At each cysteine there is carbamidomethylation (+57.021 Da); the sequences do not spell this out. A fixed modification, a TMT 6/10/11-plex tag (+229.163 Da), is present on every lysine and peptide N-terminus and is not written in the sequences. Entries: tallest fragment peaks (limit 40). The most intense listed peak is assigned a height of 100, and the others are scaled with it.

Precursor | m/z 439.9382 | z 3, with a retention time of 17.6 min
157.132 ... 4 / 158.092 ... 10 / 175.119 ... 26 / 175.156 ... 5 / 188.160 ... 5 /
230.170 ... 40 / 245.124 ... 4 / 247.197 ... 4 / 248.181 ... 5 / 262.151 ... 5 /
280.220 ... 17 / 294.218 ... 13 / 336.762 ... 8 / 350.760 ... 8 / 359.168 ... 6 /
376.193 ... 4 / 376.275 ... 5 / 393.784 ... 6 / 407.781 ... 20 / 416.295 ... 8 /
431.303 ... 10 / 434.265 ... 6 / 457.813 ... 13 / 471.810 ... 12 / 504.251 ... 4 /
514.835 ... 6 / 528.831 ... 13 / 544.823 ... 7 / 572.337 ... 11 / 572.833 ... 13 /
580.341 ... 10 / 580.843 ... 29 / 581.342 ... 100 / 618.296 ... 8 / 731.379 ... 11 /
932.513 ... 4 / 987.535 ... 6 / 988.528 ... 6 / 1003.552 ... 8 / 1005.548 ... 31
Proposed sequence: KLNQNSR, 99%
Calculated mass: 1316.7930 Da
Precursor error: -0.2 ppm
Matched intensity: 37%
Protein match: Eukaryotic translation initiation factor 3 subunit E (EIF3E, P60228)
Location: 425-431
Observed mass: 1316.793 Da
Order not shown by the fragments: none
Peak labels: 158.092: y1-NH3+, 175.119: y1+, 230.170: intact tag, 245.124: y2-NH3+, 262.151: y2+, 294.218: b1++, 350.760: b2++, 359.168: y3-NH3+, 376.193: y3+, 407.781: b3++, 434.265: precursor-NH3+++, 471.810: b4++, 504.251: y4+, 528.831: b5++, 618.296: y5+, 731.379: y6+

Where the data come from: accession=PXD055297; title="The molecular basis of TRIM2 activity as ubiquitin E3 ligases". The study's record names Homo sapiens and Mus musculus. The sample: method: TMT isobaric labelling, high pH reversed-phase fractionation, nanoLC-MS/MS DDA; fraction: fraction 3. Digestion was done with trypsin. The fragments were produced by HCD.